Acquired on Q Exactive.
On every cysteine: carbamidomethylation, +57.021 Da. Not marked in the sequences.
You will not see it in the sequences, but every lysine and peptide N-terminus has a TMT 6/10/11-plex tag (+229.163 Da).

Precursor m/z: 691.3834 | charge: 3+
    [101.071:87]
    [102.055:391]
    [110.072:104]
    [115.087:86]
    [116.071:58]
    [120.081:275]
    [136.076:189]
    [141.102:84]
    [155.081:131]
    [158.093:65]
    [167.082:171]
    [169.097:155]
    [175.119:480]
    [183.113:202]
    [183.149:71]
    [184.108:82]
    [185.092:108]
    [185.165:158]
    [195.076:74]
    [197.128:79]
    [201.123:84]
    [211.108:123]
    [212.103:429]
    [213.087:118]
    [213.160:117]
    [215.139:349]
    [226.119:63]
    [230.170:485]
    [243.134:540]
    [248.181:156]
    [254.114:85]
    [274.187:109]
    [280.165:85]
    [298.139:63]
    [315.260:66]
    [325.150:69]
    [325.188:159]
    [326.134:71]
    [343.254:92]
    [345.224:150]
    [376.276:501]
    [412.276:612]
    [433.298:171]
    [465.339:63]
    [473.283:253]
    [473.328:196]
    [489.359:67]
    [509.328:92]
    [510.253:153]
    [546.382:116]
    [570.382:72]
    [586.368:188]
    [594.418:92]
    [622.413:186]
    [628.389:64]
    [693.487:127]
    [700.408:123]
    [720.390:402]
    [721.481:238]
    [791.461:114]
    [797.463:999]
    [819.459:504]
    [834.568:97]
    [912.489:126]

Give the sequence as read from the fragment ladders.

The precursor m/z of 691.3834 at charge 3+ translates to a neutral mass of 2071.128 Da.

y ladder, starting at 19.018 for water plus a proton, read from the C-terminus:
y1 175.119: +156.101 = R
y2 274.187: +99.068 = V
y3 345.224: +71.037 = A
y4 473.283: +128.059 = Q
y5 586.368: +113.085 = L/I
y6 700.408: +114.040 = N
y7 797.463: +97.055 = P
y8 912.489: +115.026 = D
Between the last y ion and the whole peptide (MH+): 1159.65 = a gap, left open

With a proton (1.007) as the starting point, the b ladder from the N-terminus reads:
b1 343.254: +342.247 = L/I with the terminal +229.16
b2 510.253: +166.999 = S(+79.97)
b4 720.390: +210.137 = a mass that would fit L/I + P
b5 819.459: +99.069 = V

Joining the ladders at b 819.459 and y 912.489: 341.19 = a gap, left open

These steps get as far as LS(+79.97){210.137}V{341.19}DPNLQAVR, leaving the gaps open. Mass does not tell L from I, so L stands for either.

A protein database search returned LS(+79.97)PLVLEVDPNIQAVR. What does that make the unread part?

The gap of 210.137 is PL, calculated 210.137.
The gap of 341.19 is LEV, calculated 341.195.
The whole peptide comes to 2071.128 Da, against 2071.128 measured.

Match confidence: 0.99
Assignments:
797.463,y7
412.276,b2-H3PO4
243.134,internal LE
819.459,b5
230.170,intact tag
175.119,y1
212.103,internal PN
720.390,b4
102.055,imm E
215.139,internal LE-CO
473.283,y4
721.481,b5-H3PO4
586.368,y5
622.413,b4-H3PO4
325.188,internal PNI
185.165,internal LV-CO
510.253,b2
345.224,y3
912.489,y8
700.408,y6
213.087,internal DP
213.160,internal LV
791.461,a5
274.187,y2
185.092,internal DP-CO
834.568,b6-H3PO4
509.328,b3-H3PO4
343.254,b1
101.071,imm Q
184.108,internal PN-CO
315.260,a1
158.093,y1-NH3